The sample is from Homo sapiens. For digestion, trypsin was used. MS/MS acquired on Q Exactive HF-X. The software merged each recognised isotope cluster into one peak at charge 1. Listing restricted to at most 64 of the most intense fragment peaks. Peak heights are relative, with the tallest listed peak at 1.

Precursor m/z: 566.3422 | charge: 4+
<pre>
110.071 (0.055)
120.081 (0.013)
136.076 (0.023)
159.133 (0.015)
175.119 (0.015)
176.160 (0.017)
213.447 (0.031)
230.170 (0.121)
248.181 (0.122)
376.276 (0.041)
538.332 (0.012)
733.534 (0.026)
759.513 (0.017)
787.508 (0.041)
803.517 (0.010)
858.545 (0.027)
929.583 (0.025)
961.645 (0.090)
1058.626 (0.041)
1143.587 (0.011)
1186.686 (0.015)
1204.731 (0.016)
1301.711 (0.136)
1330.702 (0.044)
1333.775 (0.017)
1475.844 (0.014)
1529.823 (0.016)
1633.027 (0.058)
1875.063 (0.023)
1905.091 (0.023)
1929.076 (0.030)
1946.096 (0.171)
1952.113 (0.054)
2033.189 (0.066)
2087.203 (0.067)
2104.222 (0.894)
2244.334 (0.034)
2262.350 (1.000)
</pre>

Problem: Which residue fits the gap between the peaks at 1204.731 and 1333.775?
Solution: A gap of 129.044 fits glutamate (E), residue mass 129.043.

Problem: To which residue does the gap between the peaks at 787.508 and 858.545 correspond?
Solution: Difference 71.037, in line with alanine (A) (residue mass 71.037).

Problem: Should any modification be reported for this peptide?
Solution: Yes. Mods: a TMT 6/10/11-plex tag on the N-terminus, a TMT 6/10/11-plex tag on K2, a TMT 6/10/11-plex tag on K11 and a TMT 6/10/11-plex tag on K12.

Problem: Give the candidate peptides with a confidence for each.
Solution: [+229.1629]-AK[+229.1629]EAAEQDVEK[+229.1629]K[+229.1629] (confidence 0.99)

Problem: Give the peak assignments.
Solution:
| m/z | ion |
|---|---|
| 2262.350 | prec |
| 1301.711 | b8 |
| 230.170 | tag ion |
| 961.645 | y4 |
| 376.276 | y1 |
| 787.508 | b3 |
| 1058.626 | b6 |
| 858.545 | b4 |
| 733.534 | y2 |
| 929.583 | b5 |
| 759.513 | a3 |
| 1333.775 | y7 |
| 1204.731 | y6 |
| 1529.823 | b10 |
| 1186.686 | b7 |
| 1475.844 | y9 |

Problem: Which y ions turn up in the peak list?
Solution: y1, y2, y4, y6, y7 and y9.

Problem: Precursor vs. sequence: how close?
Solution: The error is -0.2 ppm relative to the theoretical m/z of 566.3423.